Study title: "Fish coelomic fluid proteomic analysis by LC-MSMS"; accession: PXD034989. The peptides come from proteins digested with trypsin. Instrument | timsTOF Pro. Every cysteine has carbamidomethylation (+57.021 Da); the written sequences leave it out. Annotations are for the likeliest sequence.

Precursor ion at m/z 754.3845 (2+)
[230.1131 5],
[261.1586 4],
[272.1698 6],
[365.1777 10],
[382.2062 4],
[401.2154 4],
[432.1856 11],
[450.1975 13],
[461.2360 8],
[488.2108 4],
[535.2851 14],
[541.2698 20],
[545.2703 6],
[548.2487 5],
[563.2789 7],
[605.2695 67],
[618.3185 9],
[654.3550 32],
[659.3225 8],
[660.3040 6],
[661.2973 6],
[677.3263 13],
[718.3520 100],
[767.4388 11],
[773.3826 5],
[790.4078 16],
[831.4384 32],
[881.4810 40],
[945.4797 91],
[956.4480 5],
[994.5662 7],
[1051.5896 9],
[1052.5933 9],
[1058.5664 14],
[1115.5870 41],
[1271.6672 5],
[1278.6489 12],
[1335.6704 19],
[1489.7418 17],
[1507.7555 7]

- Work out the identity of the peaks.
  272.1698 = y_2 +PR, 401.2154 = y_3 +E, 548.2487 = y_4 +M[Oxidation], 605.2695 = y_5 +G, 718.3520 = y_6 +L, 831.4384 = y_7 +I, 945.4797 = y_8 +N, 1058.5664 = y_9 +I, 1115.5870 = y_10 +G, 1278.6489 = y_11 +Y, 1335.6704 = y_12 +G, 230.1131 = b_3 +TAG, 450.1975 = b_5 +YG, 563.2789 = b_6 +I, 677.3263 = b_7 +N, 790.4078 = b_8 +I, 541.2698 = y_5-CH4SO, 654.3550 = y_6-CH4SO, 767.4388 = y_7-CH4SO, 881.4810 = y_8-CH4SO, 994.5662 = y_9-CH4SO, 1051.5896 = y_10-CH4SO, 1271.6672 = y_12-CH4SO, 432.1856 = b_5-H2O, 545.2703 = b_6-H2O, 660.3040 = b_7-NH3, 773.3826 = b_8-NH3, 535.2851 = a_6, 1507.7555 = p, 1052.5933 = y_10-CH4SO isotope

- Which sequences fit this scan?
  TAGYGINILGM[Oxidation]EPR
Estimated probability: 99%